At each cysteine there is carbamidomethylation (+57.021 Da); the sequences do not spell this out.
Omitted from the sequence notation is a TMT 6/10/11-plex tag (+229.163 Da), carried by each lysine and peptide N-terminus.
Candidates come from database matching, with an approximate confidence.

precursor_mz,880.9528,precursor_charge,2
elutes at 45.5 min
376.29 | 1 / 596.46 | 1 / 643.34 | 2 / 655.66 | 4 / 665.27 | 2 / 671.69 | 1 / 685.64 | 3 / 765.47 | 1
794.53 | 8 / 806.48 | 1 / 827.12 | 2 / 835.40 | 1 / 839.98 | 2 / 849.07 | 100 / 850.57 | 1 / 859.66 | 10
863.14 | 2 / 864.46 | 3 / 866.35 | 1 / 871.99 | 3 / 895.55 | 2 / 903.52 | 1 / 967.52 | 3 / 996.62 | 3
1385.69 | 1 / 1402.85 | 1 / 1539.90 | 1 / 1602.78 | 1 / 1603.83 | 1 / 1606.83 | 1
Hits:
1. ECM[Oxidation]VTTPTGYK: high
Mods: oxidation on M3
Molecular formula: C70[13C]8H127N15[15N]2O24S2
Theoretical neutral mass: 1759.8890 Da
Intensity explained: 11%
Cleavages seen: 4 of 10
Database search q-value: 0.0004
Protein: Uracil phosphoribosyltransferase homolog (UPRT, Q96BW1)
Location: 159-169
Residues the ladder does not order: E1-V4, P7-T8, G9-Y10
What each peak is: 376.29 y1, 596.46 y3, 794.53 y5, 871.99 p-H2O^2+, 967.52 b6, 996.62 y7

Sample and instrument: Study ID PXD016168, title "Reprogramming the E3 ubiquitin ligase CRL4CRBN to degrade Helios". The sample was taken from Homo sapiens. Sample conditions: run type: fraction series; strain: Jurkat; material: cells; health: T-cell acute lymphoblastic leukemia cell line; time: 4 hours; tmt channels: vehicle (DMSO) x3, ALV1 1 µM, ALV2 1 µM; fraction: 22. For digestion, trypsin was used. Spectra from Orbitrap Fusion Lumos, fragmentation method CID. Expect fragment mass errors of up to 0.5 m/z.